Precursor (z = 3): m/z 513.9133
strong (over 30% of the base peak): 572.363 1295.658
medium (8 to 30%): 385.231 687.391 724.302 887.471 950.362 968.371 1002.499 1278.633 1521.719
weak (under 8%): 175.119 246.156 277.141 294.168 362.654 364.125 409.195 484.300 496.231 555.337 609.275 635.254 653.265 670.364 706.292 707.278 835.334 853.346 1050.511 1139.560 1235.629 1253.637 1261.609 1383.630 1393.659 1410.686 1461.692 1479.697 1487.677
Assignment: EDHRDAEDAVRAR (0.99)
Modifications: none | Molecular formula: C60H98N24O24 | Theoretical neutral mass: 1538.7186 Da | Explained intensity: 87% | Protein: Probable splicing factor, arginine/serine-rich 3 (rsp-3, Q9NEW6) | Residues: 54-66 | Organism: Caenorhabditis elegans | Measured neutral mass: 1538.718 Da | Residues the ladder does not order: H3-R4, A9-R11
What each peak is: [(1295.66, "y11"), (572.36, "y5"), (1278.63, "y11-NH3"), (724.30, "b6"), (887.47, "y8"), (687.39, "y6"), (968.37, "b8"), (1002.50, "y9"), (385.23, "y3-NH3"), (950.36, "b8-H2O"), (670.36, "y6-NH3"), (555.34, "y5-NH3"), (484.30, "y4-NH3"), (635.25, "b5-H2O"), (175.12, "y1"), (246.16, "y2"), (653.27, "b5"), (1410.69, "y12"), (362.65, "b6 2+"), (835.33, "b7-H2O"), (706.29, "b6-H2O"), (1393.66, "y12-NH3"), (364.13, "b3-H2O"), (707.28, "b6-NH3"), (409.20, "DHR internal"), (853.35, "b7"), (294.17, "HR internal")]

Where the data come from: The sample derives from Caenorhabditis elegans. Sample details: strain: syp-4::ha(ie29); gfp::cosa-1(meIs8); genotype: HA-tagged SYP-4, GFP-tagged COSA-1; material: meiotic nuclei from germline; time: young adult (48 hours after L1); medium: peptone-enriched nematode growth medium with E. coli OP50; treatment: bait: anti-HA antibody (SYP-4::HA); extract: anti-HA immunoprecipitation, in-gel digestion. For digestion, chymotrypsin was used.